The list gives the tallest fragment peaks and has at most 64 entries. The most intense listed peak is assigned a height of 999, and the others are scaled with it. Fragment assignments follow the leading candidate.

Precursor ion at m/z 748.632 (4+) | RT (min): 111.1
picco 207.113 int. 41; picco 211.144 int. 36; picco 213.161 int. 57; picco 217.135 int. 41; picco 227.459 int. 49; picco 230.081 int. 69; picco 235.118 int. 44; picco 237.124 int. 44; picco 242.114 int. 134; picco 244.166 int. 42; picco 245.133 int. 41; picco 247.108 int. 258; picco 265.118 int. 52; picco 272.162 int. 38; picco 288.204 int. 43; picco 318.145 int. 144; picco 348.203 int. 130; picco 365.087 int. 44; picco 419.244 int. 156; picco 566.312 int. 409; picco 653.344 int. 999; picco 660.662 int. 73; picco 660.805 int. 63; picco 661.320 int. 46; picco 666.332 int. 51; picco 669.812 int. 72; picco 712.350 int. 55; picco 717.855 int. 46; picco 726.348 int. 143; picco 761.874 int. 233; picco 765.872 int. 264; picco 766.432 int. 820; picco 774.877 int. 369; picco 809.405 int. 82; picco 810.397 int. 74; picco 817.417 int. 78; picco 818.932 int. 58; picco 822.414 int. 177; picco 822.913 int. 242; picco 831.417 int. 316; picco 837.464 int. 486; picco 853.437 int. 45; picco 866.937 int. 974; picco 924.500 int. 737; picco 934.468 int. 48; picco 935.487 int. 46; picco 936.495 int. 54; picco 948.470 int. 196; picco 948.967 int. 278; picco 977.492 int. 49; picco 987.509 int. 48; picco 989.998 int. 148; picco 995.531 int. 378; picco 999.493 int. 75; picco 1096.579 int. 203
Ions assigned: [(288.20, "y2 +LR"), (419.24, "y3 +M"), (566.31, "y4 +F"), (653.34, "y5 +S"), (766.43, "y6 +L"), (837.46, "y7 +A"), (924.50, "y8 +S"), (995.53, "y9 +A"), (1096.58, "y10 +T"), (211.14, "b2 +LP"), (348.20, "b3 +H"), (936.50, "b9"), (774.88, "b15++"), (831.42, "b16++ +L"), (866.94, "b17++ +A"), (948.47, "b18++ +Y"), (666.33, "b19+++ +T"), (809.41, "b24+++"), (765.87, "b15-H2O++"), (822.41, "b16-H2O++"), (217.14, "ML-CO internal"), (235.12, "PH internal"), (237.12, "YT-CO internal"), (245.13, "ML internal"), (247.11, "YT-H2O internal"), (265.12, "YT internal"), (272.16, "SAL internal"), (822.91, "b16-H2O++ isotope"), (948.97, "b18++ isotope")]
Top hit: LPHFDGAVVTHGTDTLAYTASALSFMLR
Conf.: 0.99
Theoretical neutral mass: 2990.4960 Da
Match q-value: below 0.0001
Protein: asparaginase (ansA, Q1D1X2)
Location: 74-101
Measured neutral mass: 2990.499 Da
Residues the ladder does not order: L1-P2, F4-V9, T10-T15, L27-R28

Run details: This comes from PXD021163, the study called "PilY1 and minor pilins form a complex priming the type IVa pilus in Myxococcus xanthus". Taxon: Myxococcus xanthus DK 1622. Sample details: strain: DK1622 derivative. Protease used: trypsin. Analysis was carried out on Q Exactive.